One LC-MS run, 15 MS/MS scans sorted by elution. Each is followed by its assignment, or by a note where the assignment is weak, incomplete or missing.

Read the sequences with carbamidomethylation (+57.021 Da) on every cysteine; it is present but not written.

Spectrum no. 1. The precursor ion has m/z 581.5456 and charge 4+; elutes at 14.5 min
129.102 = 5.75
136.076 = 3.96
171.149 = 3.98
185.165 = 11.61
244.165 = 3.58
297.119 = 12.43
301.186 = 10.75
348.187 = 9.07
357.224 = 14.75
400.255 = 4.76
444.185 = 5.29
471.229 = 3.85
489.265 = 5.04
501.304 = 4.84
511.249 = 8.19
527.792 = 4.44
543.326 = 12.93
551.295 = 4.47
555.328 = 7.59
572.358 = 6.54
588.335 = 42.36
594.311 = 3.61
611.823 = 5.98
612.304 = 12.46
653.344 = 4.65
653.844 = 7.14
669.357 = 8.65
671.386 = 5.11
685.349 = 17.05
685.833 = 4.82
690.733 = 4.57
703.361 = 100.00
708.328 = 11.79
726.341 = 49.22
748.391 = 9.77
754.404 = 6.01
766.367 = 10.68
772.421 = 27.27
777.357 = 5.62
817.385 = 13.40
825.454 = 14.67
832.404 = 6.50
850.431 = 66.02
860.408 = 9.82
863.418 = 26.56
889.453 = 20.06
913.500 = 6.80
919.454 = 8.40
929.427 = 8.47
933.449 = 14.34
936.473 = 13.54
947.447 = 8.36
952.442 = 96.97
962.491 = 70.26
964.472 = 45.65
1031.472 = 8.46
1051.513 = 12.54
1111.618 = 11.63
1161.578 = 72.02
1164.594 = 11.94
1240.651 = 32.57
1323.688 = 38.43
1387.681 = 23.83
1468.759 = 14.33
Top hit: RTVPTKLEEGEM[Oxidation]PLNTYSNK
Certainty: 99%
Formula: C99H163N27O35S
Bond coverage: 10 of 19
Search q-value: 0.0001
Stretches of unproven order: R1-V3, P4-T5, K6-E9, P13-L14, S18-K20
Peak assignments:
| m/z | ion |
|---|---|
| 129.102 | y1-H2O+ |
| 136.076 | imm(Y) |
| 348.187 | y3+ |
| 357.224 | b3+ |
| 511.249 | y4+ |
| 527.792 | b9++ |
| 555.328 | b5+ |
| 611.823 | b11-H2O++ |
| 612.304 | y5+ |
| 685.349 | b12-H2O++ |
| 685.833 | b12-NH3++ |
| 708.328 | y6-H2O+ |
| 726.341 | y6+ |
| 919.454 | y8-NH3+ |
| 936.473 | y8+ |
| 1111.618 | b10+ |
| 1240.651 | b11+ |
| 1323.688 | b12-CH4SO+ |
| 1387.681 | b12+ |

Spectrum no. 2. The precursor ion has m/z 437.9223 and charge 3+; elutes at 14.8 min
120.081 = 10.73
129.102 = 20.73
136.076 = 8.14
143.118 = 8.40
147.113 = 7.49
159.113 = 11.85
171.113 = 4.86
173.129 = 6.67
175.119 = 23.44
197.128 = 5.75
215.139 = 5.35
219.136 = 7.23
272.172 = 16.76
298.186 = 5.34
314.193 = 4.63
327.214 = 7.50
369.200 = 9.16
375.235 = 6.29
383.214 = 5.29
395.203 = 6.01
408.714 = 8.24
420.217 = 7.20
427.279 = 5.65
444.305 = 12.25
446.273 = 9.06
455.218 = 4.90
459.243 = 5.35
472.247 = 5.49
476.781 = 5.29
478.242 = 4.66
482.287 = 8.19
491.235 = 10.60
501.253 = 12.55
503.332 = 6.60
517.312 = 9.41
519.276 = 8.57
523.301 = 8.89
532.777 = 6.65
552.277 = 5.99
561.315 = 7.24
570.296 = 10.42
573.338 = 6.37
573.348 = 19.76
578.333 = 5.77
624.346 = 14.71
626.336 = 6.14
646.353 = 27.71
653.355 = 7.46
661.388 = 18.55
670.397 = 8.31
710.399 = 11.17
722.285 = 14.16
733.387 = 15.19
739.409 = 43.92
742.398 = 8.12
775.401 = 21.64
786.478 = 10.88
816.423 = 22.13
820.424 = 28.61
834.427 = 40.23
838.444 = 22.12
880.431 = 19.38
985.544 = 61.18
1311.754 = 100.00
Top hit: GLRPLSDELRR
Certainty: 99%
Formula: C55H98N20O17
Bond coverage: 6 of 10
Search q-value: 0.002
Species: Chlamydomonas reinhardtii
Stretches of unproven order: G1-L2, P4-L5, S6-D7, L9-R10
Peak assignments:
| m/z | ion |
|---|---|
| 143.118 | a2+ |
| 171.113 | b2+ |
| 175.119 | y1+ |
| 314.193 | y2-NH3+ |
| 327.214 | b3+ |
| 427.279 | y3-NH3+ |
| 444.305 | y3+ |
| 573.348 | y4+ |
| 739.409 | b7+ |
| 775.401 | y6+ |
| 985.544 | y8+ |
| 1311.754 | prec+ |

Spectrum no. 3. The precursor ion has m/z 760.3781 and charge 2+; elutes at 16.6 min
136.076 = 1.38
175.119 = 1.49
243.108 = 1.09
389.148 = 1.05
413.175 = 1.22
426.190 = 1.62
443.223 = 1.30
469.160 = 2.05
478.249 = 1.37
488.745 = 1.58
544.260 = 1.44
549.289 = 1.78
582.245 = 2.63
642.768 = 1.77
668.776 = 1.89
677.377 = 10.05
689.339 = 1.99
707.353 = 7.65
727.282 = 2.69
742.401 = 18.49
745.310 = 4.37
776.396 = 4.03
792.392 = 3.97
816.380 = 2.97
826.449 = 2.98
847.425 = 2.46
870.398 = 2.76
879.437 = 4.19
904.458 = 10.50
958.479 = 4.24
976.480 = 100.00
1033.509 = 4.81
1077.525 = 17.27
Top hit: LSNQTPSDFQAGVR
Certainty: 90%
Formula: C64H102N20O23
Bond coverage: 6 of 13
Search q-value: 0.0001
Species: Chlamydomonas reinhardtii
Stretches of unproven order: L1-Q4, F9-V13
Peak assignments:
| m/z | ion |
|---|---|
| 175.119 | y1+ |
| 243.108 | internal NQ |
| 426.190 | b4-NH3+ |
| 443.223 | b4+ |
| 488.745 | y9++ |
| 677.377 | y6+ |
| 792.392 | y7+ |
| 879.437 | y8+ |
| 958.479 | y9-H2O+ |
| 976.480 | y9+ |
| 1077.525 | y10+ |

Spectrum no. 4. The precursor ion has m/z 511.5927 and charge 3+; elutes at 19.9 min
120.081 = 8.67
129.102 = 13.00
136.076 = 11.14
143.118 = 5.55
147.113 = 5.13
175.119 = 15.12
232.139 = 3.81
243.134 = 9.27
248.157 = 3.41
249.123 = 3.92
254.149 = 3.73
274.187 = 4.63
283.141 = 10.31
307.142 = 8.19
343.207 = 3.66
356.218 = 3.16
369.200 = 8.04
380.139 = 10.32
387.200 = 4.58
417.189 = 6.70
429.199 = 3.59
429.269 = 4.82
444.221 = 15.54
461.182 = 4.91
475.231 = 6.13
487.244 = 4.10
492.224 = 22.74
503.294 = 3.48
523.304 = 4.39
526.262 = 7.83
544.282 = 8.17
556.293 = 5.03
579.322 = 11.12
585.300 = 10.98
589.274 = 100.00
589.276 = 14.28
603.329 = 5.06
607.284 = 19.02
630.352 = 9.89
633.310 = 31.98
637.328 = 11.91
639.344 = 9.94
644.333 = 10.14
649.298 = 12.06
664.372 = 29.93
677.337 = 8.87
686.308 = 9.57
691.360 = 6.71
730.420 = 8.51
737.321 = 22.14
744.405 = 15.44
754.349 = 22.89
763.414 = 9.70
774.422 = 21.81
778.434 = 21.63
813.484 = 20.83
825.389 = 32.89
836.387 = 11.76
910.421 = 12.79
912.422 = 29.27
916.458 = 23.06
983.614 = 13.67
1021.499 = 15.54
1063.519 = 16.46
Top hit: IELEATSTVPGQCK
Certainty: 90%
Formula: C64H109N17O24S
Bond coverage: 7 of 13
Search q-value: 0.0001
Species: Chlamydomonas reinhardtii
Stretches of unproven order: I1-E2, E4-A5, T6-V9, G11-Q12
Peak assignments:
| m/z | ion |
|---|---|
| 129.102 | y1-H2O+ |
| 147.113 | y1+ |
| 243.134 | b2+ |
| 307.142 | y2+ |
| 356.218 | b3+ |
| 417.189 | y3-H2O+ |
| 492.224 | y4+ |
| 556.293 | b5+ |
| 589.276 | y5+ |

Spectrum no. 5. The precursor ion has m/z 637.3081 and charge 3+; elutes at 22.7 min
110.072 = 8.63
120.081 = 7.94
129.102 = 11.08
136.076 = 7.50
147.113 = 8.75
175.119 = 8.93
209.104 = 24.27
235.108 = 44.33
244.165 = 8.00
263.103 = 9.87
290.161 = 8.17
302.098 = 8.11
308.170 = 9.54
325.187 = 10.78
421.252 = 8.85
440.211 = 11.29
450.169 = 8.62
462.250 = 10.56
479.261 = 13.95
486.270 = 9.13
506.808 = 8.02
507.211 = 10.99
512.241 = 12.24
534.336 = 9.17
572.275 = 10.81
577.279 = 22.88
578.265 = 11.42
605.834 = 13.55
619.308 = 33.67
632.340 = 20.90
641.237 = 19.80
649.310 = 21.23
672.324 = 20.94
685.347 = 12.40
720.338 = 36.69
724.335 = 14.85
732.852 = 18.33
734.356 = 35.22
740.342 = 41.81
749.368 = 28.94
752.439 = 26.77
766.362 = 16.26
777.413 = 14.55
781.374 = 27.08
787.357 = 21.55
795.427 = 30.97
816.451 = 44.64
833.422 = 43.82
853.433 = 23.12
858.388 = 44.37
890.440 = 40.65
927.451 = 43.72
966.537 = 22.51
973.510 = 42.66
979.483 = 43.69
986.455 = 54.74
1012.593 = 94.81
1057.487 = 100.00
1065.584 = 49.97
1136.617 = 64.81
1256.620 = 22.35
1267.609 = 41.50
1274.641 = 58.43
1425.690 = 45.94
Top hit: VDEGLEPLAGAADGETHTK
Certainty: 99%
Formula: C80H128N22O32
Bond coverage: 9 of 18
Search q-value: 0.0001
Species: Chlamydomonas reinhardtii
Stretches of unproven order: V1-E6, G10-A11, G14-E15, T16-T18
Peak assignments:
| m/z | ion |
|---|---|
| 110.072 | imm(H) |
| 129.102 | y1-H2O+ |
| 147.113 | y1+ |
| 302.098 | internal DEG |
| 486.270 | y4+ |
| 577.279 | y12-NH3++ |
| 672.324 | y6+ |
| 740.342 | b7+ |
| 787.357 | y7+ |
| 853.433 | b8+ |
| 858.388 | y8+ |
| 986.455 | y10+ |
| 1057.487 | y11+ |
| 1267.609 | y13+ |
Looks chimeric with: HAVIIYDDLSK/2 at m/z 637.34, with b2+ 209.104, b3+ 308.170, b4+ 421.252, b5+ 534.336, b8+ 927.451, y9+ 1065.584, y10+ 1136.617

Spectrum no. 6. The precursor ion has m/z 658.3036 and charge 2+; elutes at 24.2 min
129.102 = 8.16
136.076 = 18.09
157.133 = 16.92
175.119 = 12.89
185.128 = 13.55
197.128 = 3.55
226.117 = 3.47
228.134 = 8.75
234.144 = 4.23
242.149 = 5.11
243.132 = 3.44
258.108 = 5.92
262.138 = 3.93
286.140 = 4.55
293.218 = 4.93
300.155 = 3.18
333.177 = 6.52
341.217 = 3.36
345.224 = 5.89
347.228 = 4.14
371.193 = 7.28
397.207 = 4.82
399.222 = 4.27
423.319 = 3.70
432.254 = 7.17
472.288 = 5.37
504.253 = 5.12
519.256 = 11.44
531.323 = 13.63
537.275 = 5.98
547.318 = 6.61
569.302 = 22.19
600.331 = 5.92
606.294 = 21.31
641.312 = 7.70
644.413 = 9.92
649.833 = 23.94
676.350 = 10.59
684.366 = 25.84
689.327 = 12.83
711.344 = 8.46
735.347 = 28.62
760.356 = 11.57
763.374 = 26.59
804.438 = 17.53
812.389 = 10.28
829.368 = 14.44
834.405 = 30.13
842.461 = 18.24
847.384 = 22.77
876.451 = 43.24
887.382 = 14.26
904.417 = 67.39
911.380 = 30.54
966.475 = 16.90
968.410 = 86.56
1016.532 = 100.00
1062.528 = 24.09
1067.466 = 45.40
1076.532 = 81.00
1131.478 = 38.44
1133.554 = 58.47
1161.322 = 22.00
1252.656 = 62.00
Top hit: ALYGSAM[Oxidation]SWADK
Certainty: 99%
Formula: C58H86N14O19S
Bond coverage: 7 of 11
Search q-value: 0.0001
Species: Chlamydomonas reinhardtii
Stretches of unproven order: A1-L2, S5-M7, D11-K12
Peak assignments:
| m/z | ion |
|---|---|
| 129.102 | y1-H2O+ |
| 136.076 | imm(Y) |
| 157.133 | a2+ |
| 185.128 | b2+ |
| 262.138 | y2+ |
| 333.177 | y3+ |
| 519.256 | y4+ |
| 606.294 | y5+ |
| 689.327 | y6-CH4SO+ |
| 904.417 | y9-CH4SO+ |
| 911.380 | y8+ |
| 968.410 | y9+ |
| 1131.478 | y10+ |

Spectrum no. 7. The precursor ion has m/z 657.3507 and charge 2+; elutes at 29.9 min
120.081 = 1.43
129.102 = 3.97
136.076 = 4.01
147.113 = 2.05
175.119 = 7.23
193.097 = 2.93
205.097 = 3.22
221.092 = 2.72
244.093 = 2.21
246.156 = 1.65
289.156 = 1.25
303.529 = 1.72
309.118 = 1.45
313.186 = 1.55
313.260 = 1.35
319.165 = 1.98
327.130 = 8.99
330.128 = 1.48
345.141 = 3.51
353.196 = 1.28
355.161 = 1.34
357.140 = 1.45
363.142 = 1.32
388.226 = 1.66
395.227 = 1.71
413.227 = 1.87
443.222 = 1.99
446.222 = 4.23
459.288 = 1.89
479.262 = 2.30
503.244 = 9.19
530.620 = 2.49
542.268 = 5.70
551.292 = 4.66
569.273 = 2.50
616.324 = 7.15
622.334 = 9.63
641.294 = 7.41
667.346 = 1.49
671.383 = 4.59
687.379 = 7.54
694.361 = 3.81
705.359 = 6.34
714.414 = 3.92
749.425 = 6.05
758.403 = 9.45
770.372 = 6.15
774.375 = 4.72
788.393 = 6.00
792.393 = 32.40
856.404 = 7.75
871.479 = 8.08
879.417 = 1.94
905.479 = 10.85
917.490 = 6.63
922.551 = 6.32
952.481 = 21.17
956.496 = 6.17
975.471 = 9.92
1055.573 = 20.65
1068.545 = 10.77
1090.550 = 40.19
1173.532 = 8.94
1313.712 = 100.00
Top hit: IAEELAALGPSDK
Certainty: 90%
Formula: C57H96N14O21
Bond coverage: 7 of 12
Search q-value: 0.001
Species: Chlamydomonas reinhardtii
Stretches of unproven order: I1-E4, P10-D12
Peak assignments:
| m/z | ion |
|---|---|
| 129.102 | y1-H2O+ |
| 147.113 | y1+ |
| 443.222 | b4+ |
| 446.222 | y4+ |
| 503.244 | y5+ |
| 616.324 | y6+ |
| 687.379 | y7+ |
| 758.403 | y8+ |
| 871.479 | y9+ |

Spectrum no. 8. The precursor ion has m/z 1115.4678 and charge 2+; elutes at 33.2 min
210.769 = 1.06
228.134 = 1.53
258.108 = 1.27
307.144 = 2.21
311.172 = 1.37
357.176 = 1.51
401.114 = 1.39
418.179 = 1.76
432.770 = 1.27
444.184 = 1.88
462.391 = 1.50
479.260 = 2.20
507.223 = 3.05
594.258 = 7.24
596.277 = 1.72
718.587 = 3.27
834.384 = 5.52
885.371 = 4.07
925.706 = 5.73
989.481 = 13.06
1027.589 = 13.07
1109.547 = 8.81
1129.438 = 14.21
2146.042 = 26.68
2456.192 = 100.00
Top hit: VQECLEDNIDESGFSAECK
Certainty: 90%
Formula: C90H140N24O38S2
Bond coverage: 7 of 18
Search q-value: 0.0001
Species: Chlamydomonas reinhardtii
Stretches of unproven order: V1-Q2, C4-I9, D10-E11, S12-F14, A16-E17, C18-K19
Peak assignments:
| m/z | ion |
|---|---|
| 228.134 | b2+ |
| 307.144 | y2+ |
| 357.176 | b3+ |
| 418.179 | y3-H2O+ |
| 507.223 | y4+ |
| 594.258 | y5+ |
| 885.371 | y8+ |
| 1129.438 | y10+ |

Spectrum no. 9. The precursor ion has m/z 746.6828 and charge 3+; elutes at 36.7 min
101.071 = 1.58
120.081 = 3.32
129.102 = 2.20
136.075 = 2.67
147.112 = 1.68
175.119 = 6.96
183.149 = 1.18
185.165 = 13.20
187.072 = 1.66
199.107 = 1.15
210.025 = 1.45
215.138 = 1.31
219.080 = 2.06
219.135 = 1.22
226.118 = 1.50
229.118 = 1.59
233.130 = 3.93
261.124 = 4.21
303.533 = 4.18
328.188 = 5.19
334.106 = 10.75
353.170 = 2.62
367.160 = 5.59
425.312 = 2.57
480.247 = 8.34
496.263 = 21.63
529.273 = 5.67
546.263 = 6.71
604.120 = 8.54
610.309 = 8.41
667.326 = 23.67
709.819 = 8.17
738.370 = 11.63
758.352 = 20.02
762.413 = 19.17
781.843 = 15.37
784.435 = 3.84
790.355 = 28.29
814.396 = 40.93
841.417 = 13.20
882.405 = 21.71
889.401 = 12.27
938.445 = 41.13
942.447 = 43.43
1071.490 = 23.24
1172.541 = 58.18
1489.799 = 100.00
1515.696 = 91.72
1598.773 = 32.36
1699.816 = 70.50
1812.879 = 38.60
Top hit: VIDAM[Oxidation]LPYM[Oxidation]TEQFGNPHSR
Certainty: 99%
Formula: C97H148N26O31S2
Bond coverage: 11 of 18
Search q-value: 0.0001
Species: Chlamydomonas reinhardtii
Stretches of unproven order: V1-D3, A4-M5, P7-M9, P16-S18
Peak assignments:
| m/z | ion |
|---|---|
| 101.071 | imm(Q) |
| 120.081 | imm(F) |
| 136.075 | imm(Y) |
| 175.119 | y1+ |
| 185.165 | a2+ |
| 328.188 | b3+ |
| 334.106 | internal DAM[Oxidation] |
| 496.263 | y4+ |
| 546.263 | b5+ |
| 610.309 | y5+ |
| 667.326 | y6+ |
| 758.352 | y13-CH4SO++ |
| 781.843 | y13-NH3++ |
| 790.355 | y13++ |
| 814.396 | y7+ |
| 942.447 | y8+ |
| 1071.490 | y9+ |
| 1172.541 | y10+ |
| 1515.696 | y13-CH4SO+ |

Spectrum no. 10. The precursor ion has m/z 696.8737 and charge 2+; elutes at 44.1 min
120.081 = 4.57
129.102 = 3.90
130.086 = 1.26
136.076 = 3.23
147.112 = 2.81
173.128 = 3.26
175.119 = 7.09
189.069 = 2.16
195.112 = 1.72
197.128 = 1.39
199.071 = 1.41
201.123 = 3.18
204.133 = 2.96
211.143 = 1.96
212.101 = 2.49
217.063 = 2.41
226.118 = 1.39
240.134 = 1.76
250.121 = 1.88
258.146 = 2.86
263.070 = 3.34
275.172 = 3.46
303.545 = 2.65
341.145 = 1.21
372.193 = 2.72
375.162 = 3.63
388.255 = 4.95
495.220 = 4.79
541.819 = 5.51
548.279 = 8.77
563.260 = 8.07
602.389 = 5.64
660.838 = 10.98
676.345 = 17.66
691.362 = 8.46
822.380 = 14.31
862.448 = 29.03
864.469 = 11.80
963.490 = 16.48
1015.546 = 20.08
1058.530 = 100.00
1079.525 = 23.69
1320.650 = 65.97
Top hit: ISLGSAM[Oxidation]DTLLAGK
Certainty: 99%
Formula: C59H105N15O21S
Bond coverage: 8 of 13
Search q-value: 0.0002
Species: Chlamydomonas reinhardtii
Stretches of unproven order: I1-S2, G4-M7, T9-L10
Peak assignments:
| m/z | ion |
|---|---|
| 129.102 | y1-H2O+ |
| 130.086 | y1-NH3+ |
| 147.112 | y1+ |
| 173.128 | a2+ |
| 201.123 | b2+ |
| 204.133 | y2+ |
| 258.146 | y3-NH3+ |
| 275.172 | y3+ |
| 388.255 | y4+ |
| 602.389 | y6+ |
| 676.345 | b7+ |
| 1015.546 | y11-CH4SO+ |
| 1079.525 | y11+ |

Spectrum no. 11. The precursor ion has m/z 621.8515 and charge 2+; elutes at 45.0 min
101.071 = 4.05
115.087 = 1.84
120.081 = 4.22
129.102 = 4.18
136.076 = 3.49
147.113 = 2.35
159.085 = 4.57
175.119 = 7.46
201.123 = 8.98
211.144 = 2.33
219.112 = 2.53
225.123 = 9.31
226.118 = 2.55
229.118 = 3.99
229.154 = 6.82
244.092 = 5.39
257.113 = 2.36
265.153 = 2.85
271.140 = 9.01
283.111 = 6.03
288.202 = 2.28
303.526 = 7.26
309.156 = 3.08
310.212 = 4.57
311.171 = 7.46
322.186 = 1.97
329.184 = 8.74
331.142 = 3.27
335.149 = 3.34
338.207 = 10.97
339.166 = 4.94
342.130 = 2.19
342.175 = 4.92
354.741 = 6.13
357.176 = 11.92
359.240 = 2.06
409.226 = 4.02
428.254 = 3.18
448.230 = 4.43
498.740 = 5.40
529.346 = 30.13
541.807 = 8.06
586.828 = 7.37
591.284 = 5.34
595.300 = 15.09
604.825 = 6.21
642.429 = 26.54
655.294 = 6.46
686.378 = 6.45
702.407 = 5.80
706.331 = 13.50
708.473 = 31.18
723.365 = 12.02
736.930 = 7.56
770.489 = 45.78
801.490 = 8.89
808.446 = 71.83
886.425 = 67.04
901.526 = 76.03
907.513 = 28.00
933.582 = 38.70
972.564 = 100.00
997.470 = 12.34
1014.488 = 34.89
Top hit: AAQAMQLGLALR
Certainty: 99%
Formula: C53H95N17O15S
Bond coverage: 8 of 11
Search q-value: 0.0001
Stretches of unproven order: A1-Q3, G8-L9
Peak assignments:
| m/z | ion |
|---|---|
| 101.071 | imm(Q) |
| 115.087 | a2+ |
| 175.119 | y1+ |
| 271.140 | b3+ |
| 288.202 | y2+ |
| 331.142 | internal QAM |
| 342.175 | b4+ |
| 359.240 | y3+ |
| 529.346 | y5+ |
| 642.429 | y6+ |
| 770.489 | y7+ |
| 901.526 | y8+ |
| 972.564 | y9+ |
Looks chimeric with: DLQYQFLCR/2 at m/z 621.80, with b2+ 229.118, y2+ 335.149, b3+ 357.176, y3+ 448.230, y4+ 595.300, y6+ 886.425, y7+ 1014.488

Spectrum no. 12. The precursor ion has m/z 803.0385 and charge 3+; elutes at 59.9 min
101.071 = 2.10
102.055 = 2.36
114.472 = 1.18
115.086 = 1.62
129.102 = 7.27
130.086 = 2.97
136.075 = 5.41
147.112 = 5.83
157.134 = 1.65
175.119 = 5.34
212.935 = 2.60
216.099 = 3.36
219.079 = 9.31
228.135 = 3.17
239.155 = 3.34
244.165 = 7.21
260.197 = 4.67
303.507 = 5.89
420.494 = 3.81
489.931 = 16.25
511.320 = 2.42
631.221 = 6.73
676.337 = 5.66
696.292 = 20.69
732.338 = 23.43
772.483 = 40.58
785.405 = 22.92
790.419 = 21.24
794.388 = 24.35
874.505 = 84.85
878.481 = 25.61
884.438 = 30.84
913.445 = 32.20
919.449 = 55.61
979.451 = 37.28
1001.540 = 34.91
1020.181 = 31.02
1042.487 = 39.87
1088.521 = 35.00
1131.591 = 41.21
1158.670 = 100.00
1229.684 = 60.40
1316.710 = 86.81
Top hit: KVEELDQAEAEDMEAEMAQLK
Certainty: 90%
Formula: C99H163N25O40S2
Bond coverage: 6 of 20
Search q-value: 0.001
Species: Chlamydomonas reinhardtii
Stretches of unproven order: K1-A8, A10-M13, A15-Q19
Peak assignments:
| m/z | ion |
|---|---|
| 101.071 | imm(Q) |
| 102.055 | imm(E) |
| 129.102 | y1-H2O+ |
| 130.086 | y1-NH3+ |
| 147.112 | y1+ |
| 260.197 | y2+ |
| 790.419 | y7+ |
| 913.445 | b8+ |
| 919.449 | y8+ |
| 1042.487 | b9+ |

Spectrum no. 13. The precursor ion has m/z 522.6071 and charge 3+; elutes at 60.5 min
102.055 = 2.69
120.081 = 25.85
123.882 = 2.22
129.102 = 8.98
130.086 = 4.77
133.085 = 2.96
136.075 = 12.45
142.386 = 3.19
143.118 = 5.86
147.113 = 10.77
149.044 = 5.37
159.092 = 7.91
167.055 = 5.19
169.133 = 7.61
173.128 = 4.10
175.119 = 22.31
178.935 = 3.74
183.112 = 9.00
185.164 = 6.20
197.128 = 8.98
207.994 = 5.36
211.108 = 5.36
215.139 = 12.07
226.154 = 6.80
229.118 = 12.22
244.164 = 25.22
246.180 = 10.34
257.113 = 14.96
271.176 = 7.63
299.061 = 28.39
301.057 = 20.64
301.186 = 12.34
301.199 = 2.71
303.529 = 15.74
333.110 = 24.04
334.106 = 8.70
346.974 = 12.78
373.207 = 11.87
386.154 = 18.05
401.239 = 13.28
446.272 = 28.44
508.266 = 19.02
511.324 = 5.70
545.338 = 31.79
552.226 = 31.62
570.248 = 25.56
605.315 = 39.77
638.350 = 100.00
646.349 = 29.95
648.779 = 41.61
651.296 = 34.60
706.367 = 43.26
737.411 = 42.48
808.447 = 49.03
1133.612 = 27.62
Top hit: EVEETVAAVASAYVK
Certainty: 90%
Formula: C69H112N16O25
Bond coverage: 6 of 14
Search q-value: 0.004
Species: Chlamydomonas reinhardtii
Stretches of unproven order: E1-V2, E3-A7, A10-Y13
Peak assignments:
| m/z | ion |
|---|---|
| 102.055 | a1+ |
| 129.102 | y1-H2O+ |
| 130.086 | y1-NH3+ |
| 136.075 | imm(Y) |
| 147.113 | y1+ |
| 211.108 | b2-H2O+ |
| 229.118 | b2+ |
| 246.180 | y2+ |
| 570.248 | b5-H2O+ |
| 638.350 | y6+ |
| 737.411 | y7+ |
| 808.447 | y8+ |

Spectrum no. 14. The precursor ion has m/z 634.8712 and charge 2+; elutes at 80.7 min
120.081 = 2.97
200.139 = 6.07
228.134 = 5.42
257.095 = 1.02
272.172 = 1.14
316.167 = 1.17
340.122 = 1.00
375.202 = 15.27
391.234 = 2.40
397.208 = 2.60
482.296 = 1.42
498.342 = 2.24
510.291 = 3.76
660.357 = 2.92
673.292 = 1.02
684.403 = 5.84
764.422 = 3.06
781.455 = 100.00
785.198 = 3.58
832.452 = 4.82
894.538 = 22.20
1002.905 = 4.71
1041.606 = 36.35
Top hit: NLFLPGELLPR
Certainty: 99%
Formula: C60H97N15O15
Bond coverage: 6 of 10
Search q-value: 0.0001
Stretches of unproven order: N1-L2, G6-E7, P10-R11
Peak assignments:
| m/z | ion |
|---|---|
| 120.081 | imm(F) |
| 200.139 | a2+ |
| 228.134 | b2+ |
| 272.172 | y2+ |
| 375.202 | b3+ |
| 391.234 | y7++ |
| 397.208 | internal LPGE |
| 498.342 | y4+ |
| 510.291 | internal PGELL |
| 684.403 | y6+ |
| 764.422 | y7-NH3+ |
| 781.455 | y7+ |
| 894.538 | y8+ |
| 1041.606 | y9+ |

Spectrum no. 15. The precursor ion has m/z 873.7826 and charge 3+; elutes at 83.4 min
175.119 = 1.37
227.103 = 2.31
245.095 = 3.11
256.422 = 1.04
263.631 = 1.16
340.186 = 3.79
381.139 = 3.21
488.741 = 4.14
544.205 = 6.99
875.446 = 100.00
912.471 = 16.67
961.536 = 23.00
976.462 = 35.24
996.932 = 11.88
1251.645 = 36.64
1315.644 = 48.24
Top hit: KGDAVTIYLPM[Oxidation]VPELPAAM[Oxidation]LACAR
Certainty: 60%
Peak assignments:
| m/z | ion |
|---|---|
| 175.119 | y1+ |
| 340.186 | internal PEL |
| 488.741 | y9++ |
| 912.471 | y9-CH4SO+ |
| 961.536 | b9+ |
| 976.462 | y9+ |
| 1251.645 | y12-CH4SO+ |
| 1315.644 | y12+ |

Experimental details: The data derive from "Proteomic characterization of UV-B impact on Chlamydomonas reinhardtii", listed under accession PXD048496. The sample was sourced from Chlamydomonas reinhardtii. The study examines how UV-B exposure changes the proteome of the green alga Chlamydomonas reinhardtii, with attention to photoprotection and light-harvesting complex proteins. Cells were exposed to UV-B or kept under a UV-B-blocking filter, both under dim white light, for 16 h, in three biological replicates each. Conditions of this sample: material: cells, membrane-enriched pellet; treatment: control (UV-B blocked); time: 16 h; medium: High Salt Medium. The peptides come from proteins digested with trypsin. Instrument | Q Exactive HF.